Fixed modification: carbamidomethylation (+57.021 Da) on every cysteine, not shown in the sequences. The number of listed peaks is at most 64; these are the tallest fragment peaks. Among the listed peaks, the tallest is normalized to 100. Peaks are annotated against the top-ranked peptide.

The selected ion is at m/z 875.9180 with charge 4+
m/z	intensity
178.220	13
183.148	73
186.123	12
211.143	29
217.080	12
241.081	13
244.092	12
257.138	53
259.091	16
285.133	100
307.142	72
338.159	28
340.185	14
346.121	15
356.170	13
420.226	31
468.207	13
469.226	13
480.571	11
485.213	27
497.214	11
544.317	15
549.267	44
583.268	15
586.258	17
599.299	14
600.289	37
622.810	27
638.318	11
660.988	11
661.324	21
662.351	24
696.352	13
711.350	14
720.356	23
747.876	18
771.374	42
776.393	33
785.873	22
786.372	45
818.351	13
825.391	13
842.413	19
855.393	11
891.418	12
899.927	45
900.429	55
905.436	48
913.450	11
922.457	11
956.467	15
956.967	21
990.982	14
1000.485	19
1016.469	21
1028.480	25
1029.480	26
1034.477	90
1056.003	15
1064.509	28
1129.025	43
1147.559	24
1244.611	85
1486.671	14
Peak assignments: 183.148 = PL-CO internal, 186.123 = GK internal, 211.143 = PL internal, 217.080 = SE internal, 241.081 = EE-H2O internal, 244.092 = EN internal, 257.138 = a2, 259.091 = EE internal, 285.133 = b2, 307.142 = y2, 338.159 = b3-H2O, 340.185 = EPI internal, 346.121 = SEE internal, 356.170 = b3, 420.226 = y3, 469.226 = EEPI internal, 480.571 = b13(3+), 485.213 = b4, 497.214 = HMID internal, 549.267 = y4, 583.268 = PIEEN internal, 586.258 = b5, 599.299 = b11-H2O(2+), 600.289 = b16(3+), 622.810 = y10(2+), 662.351 = y5, 696.352 = PIEENI internal, 711.350 = b13-H2O(2+), 720.356 = b13(2+), 771.374 = b7, 776.393 = y6, 785.873 = b14(2+), 842.413 = b15(2+), 891.418 = b16-NH3(2+), 899.927 = b16(2+), 900.429 = b16(2+)+i, 905.436 = y7, 956.467 = b17(2+), 956.967 = y16-H2O(2+), 990.982 = b18-H2O(2+), 1016.469 = y8-H2O, 1034.477 = y8, 1056.003 = b19-NH3(2+), 1064.509 = b19(2+), 1129.025 = b20(2+), 1147.559 = y9, 1244.611 = y10
Top candidate: HFAETGKPLFSSHMIDLSEEPIEENIEICK
Match confidence: very high
Molecular formula: C154H238N38O51S2
Calculated monoisotopic mass: 3499.6640 Da
Precursor mass error: -6.0 ppm
Intensity explained: 83%
Protein match: Fructose-bisphosphate aldolase (Fjoh_1463, A5FJW7)
Residues: 126-155
Order not shown by the fragments: H1-F2, G6-K7, P8-H13, S18-E19, C29-K30

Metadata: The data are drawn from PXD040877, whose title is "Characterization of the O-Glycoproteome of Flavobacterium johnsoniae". Source organism: Flavobacterium johnsoniae UW101. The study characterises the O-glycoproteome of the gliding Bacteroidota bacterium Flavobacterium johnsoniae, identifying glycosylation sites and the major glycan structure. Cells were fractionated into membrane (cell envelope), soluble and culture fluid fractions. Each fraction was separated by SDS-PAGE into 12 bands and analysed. Sample details: strain: UW101; material: soluble fraction; extract: SDS-PAGE gel bands, trypsin digest. Proteolysis: trypsin. Note that the instrument was Orbitrap Fusion Lumos.